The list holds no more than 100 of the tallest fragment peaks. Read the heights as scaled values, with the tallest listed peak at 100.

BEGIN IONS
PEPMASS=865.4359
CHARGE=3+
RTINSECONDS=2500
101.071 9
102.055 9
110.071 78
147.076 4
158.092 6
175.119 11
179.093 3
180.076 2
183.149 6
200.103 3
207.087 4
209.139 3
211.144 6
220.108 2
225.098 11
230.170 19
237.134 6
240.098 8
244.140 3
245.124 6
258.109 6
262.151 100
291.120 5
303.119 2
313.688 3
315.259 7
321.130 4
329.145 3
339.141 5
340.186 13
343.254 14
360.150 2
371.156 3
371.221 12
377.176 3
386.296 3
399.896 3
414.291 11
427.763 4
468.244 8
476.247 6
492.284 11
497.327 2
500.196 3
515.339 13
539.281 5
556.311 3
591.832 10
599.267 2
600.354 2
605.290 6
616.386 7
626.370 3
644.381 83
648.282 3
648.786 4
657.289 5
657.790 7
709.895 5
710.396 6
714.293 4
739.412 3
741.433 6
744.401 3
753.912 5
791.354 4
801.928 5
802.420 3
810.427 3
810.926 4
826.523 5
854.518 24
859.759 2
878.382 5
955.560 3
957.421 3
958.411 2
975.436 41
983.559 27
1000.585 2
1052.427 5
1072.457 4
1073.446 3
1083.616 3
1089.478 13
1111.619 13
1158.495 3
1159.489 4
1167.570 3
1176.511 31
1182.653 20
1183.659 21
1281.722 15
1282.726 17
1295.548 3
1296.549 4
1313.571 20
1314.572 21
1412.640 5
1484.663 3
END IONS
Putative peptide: [+229.1629]-LATEPLEQAVHSNPSGEEVDSR (confidence 0.99)
PTMs: a TMT 6/10/11-plex tag on the N-terminus
Molecular formula: C106[13C]4H177N30[15N]O41
Calculated mass: 2593.2823 Da
Error: +1.4 ppm
Share of listed intensity explained: 89%
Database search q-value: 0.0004
Ions assigned: 262.151 (y2), 644.381 (b4), 110.071 (imm H), 975.436 (y9), 1176.511 (y11), 983.559 (b7), 854.518 (b6), 1183.659 (b9 iso1), 1314.572 (y12 iso1), 1313.571 (y12), 1182.653 (b9), 230.170 (tag ion), 1282.726 (b10 iso1), 1281.722 (b10), 343.254 (b1), 340.186 (int(EPL)), 1111.619 (b8), 1089.478 (y10), 515.339 (b3), 414.291 (b2), 225.098 (int(HS)), 175.119 (y1), 101.071 (imm Q), 102.055 (imm E), 468.244 (int(PLEQ)), 240.098 (int(EQ-H2O)), 315.259 (a1), 616.386 (a4), 657.790 (y12++ iso1), 258.109 (int(EQ)), 476.247 (y4), 211.144 (int(PL)), 245.124 (y2-NH3), 183.149 (int(PL-CO)), 237.134 (int(VH)), 710.396 (b11++ iso1), 158.092 (y1-NH3), 741.433 (b5), 605.290 (y5), 826.523 (a6), 657.289 (y12++), 1412.640 (y13), 878.382 (y8), 709.895 (b11++), 339.141 (int(HSN)), 539.281 (int(PLEQA)), 791.354 (y7), 648.786 (y12-H2O++ iso1), 1072.457 (y10-NH3), 1159.489 (y11-NH3), 810.926 (b13++ iso1), 321.130 (int(HSN-H2O)), 1296.549 (y12-NH3), 207.087 (int(HS-H2O)), 955.560 (a7), 626.370 (b4-H2O), 500.196 (int(PSGEE)), 200.103 (int(QA)), 648.282 (y12-H2O++), 1158.495 (y11-H2O), 810.427 (b13++), 377.176 (y3), 244.140 (y2-H2O), 209.139 (int(VH-CO)), 1295.548 (y12-H2O), 371.156 (int(PSGE)), 329.145 (int(EQA)), 386.296 (a2), 957.421 (y9-H2O), 1083.616 (a8), 744.401 (b12-H2O++), 599.267 (int(PSGEEV)), 360.150 (y3-NH3), 958.411 (y9-NH3), 859.759 (p-NH3+++), 497.327 (b3-H2O)

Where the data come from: Organism(s): Rattus norvegicus. Enzyme used for proteolysis: trypsin. Spectra were acquired by HCD fragmentation; the instrument was Q Exactive.